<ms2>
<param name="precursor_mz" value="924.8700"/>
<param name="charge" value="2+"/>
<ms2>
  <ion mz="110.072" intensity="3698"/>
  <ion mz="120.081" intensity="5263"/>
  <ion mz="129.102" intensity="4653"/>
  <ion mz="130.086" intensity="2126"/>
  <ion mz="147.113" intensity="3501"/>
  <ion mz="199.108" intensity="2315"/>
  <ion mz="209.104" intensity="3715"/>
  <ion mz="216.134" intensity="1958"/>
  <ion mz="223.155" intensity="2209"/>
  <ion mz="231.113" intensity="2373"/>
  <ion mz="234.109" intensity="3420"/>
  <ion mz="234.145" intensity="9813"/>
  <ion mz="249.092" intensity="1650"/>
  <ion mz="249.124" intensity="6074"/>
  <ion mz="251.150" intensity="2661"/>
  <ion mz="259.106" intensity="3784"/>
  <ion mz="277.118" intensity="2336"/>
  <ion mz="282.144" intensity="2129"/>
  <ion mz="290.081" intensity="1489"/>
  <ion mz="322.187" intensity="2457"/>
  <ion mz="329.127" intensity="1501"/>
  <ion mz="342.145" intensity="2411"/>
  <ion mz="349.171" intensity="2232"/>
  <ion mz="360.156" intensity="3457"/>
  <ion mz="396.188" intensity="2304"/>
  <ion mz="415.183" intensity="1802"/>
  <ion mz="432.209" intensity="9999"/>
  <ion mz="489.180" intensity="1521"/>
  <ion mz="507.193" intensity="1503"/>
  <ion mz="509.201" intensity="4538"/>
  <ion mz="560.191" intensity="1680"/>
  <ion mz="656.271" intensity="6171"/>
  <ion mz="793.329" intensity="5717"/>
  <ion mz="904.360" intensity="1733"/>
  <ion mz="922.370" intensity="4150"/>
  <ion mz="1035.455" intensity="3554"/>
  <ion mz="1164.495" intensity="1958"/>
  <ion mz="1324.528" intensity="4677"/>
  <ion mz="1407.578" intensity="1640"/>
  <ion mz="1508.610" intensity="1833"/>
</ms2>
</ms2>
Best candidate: EFTM[+15.9949]C[+57.0215]EIEHFC[+57.0215]DSK (strong, 90%)
PTMs: oxidation on M4, carbamidomethylation on C5 and carbamidomethylation on C11
Molecular formula: C77H113N19O28S3
Monoisotopic mass: 1847.7165 Da
Bond coverage: 11 of 13
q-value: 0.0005
Measured neutral mass: 1847.725 Da
Order taken from the database: E1-F2, T3-M4
Peak identities: 110.072 is immonium H, 120.081 is immonium F, 129.102 is y1-H2O, 130.086 is y1-NH3, 147.113 is y1, 216.134 is y2-H2O, 234.145 is y2, 249.092 is TM[+15.9949] internal, 249.124 is a2, 259.106 is b2-H2O, 277.118 is b2, 290.081 is C[+57.0215]E internal, 349.171 is y3, 360.156 is b3-H2O, 507.193 is b4-H2O, 509.201 is y4, 560.191 is HFC[+57.0215]D internal, 656.271 is y5, 793.329 is y6, 904.360 is y7-H2O, 922.370 is y7, 1035.455 is y8, 1164.495 is y9, 1324.528 is y10, 1508.610 is y12-CH4SO

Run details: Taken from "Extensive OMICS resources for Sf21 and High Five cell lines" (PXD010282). Species listed for the study: Spodoptera frugiperda and Trichoplusia ni. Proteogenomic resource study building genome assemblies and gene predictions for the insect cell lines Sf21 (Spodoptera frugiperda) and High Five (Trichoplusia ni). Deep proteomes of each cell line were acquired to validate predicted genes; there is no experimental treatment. Recorded for this sample: strain: Sf21; material: cells; extract: tryptic peptides, high pH reversed-phase prefractionated; method: MaxQuant Andromeda peak list, HCD FTMS. Proteins were digested with trypsin. The software merged each recognised isotope cluster into one peak at charge 1.